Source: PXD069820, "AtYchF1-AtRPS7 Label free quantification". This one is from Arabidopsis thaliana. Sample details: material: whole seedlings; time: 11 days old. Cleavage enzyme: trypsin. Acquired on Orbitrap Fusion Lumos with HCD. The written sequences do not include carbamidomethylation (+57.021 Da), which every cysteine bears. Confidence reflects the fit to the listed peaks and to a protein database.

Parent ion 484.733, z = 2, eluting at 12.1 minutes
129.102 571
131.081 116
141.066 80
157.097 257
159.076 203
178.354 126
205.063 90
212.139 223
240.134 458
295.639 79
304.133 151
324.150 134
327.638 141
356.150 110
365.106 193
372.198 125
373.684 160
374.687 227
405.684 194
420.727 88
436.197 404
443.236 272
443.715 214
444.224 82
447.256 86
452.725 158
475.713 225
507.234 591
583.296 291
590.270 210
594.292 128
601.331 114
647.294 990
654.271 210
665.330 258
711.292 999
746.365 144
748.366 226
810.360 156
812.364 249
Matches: {"GVM[Oxidation]AM[Oxidation]ATQK": "99%"}
Modifications: oxidation on M3 and oxidation on M5 | Molecular formula: C38H69N11O14S2 | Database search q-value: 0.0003 | Precursor neutral mass: 967.451 Da
Peaks accounted for: 129.102 a2, 157.097 b2, 240.134 b3-64, 304.133 b3, 447.256 y4, 594.292 y5, 601.331 y6-64, 665.330 y6, 748.366 y7-64, 812.364 y7
Probable co-eluting peptide: GTVGM[Oxidation]AGM[Oxidation]GR (2+, m/z 484.72): 159.076 b2, 436.197 y4, 507.234 y5, 654.271 y6, 711.292 y7, 810.360 y8